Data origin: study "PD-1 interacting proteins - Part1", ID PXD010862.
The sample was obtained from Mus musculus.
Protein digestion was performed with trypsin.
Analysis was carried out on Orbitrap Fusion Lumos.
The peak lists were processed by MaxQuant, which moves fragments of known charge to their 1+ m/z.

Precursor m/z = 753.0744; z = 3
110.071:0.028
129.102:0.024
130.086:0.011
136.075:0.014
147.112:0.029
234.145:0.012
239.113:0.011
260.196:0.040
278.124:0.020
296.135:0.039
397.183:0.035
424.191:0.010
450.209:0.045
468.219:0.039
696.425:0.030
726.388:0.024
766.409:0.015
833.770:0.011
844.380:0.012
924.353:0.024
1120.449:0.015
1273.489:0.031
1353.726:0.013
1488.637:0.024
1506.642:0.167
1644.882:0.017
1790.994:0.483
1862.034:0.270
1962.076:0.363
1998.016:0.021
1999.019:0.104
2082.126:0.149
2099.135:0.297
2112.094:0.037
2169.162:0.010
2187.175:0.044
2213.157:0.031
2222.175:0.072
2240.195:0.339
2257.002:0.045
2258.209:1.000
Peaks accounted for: 110.071 immonium H, 129.102 y1-H2O, 130.086 y1-NH3, 147.112 y1, 260.196 y2, 278.124 b3-H2O, 296.135 b3, 397.183 b4, 450.209 b5-H2O, 468.219 b5, 696.425 y6, 1962.076 y17, 1998.016 b18, 2082.126 y18-NH3, 2099.135 y18
Best match: ASHTAPQVLFSHREPPLELK - highly likely
Formula: C102H161N29O29
Mass error: -0.1 ppm
Share of listed intensity explained: 29%
Bond coverage: 7 of 19
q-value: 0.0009
Protein: Actin-related protein 2/3 complex subunit 2 (Arpc2, Q9CVB6)
Location: 191-210
Species: Mus musculus